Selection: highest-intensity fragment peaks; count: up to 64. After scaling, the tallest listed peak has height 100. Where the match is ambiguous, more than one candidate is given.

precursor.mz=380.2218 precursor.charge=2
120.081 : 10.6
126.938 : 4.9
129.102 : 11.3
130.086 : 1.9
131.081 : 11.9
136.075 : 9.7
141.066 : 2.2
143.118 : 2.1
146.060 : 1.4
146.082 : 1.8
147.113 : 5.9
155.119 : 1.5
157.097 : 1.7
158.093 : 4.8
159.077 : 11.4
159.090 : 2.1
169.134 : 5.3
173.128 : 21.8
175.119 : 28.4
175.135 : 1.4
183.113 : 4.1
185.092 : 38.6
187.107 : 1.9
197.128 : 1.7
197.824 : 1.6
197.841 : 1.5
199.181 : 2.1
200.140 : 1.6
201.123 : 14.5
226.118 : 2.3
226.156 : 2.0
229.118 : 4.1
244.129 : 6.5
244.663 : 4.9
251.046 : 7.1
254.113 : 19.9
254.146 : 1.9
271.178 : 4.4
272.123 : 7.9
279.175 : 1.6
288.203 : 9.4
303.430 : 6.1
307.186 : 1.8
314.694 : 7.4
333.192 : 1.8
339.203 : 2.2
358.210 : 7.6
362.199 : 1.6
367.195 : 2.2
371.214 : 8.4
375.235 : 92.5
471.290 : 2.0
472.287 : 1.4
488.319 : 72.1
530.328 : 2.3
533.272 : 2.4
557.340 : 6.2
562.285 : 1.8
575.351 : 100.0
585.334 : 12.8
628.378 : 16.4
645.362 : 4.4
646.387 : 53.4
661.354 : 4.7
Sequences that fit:
1) [+42.0106]-AASISLR [0.35]
2) [+42.0106]-AASLSIR [0.30]
3) [+42.0106]-AASLSLR [0.30]
Ions assigned (top candidate):
131.081	int AS-CO
141.066	int AS-H2O
157.097	a2
158.093	y1-NH3
159.077	int AS
173.128	int SI-CO
175.119	y1
183.113	int SI-H2O
185.092	b2
201.123	int SI
244.129	a3
244.663	y4++
254.113	b3-H2O
271.178	y2-NH3
272.123	b3
279.175	y5-H2O++
288.203	y2
314.694	y6-H2O++
358.210	y3-NH3
367.195	b4-H2O
371.214	parent-H2O++
375.235	y3
471.290	y4-NH3
488.319	y4
557.340	y5-H2O
575.351	y5
628.378	y6-H2O
646.387	y6

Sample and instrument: The peptides come from proteins digested with trypsin. Tandem mass spectra were obtained by HCD.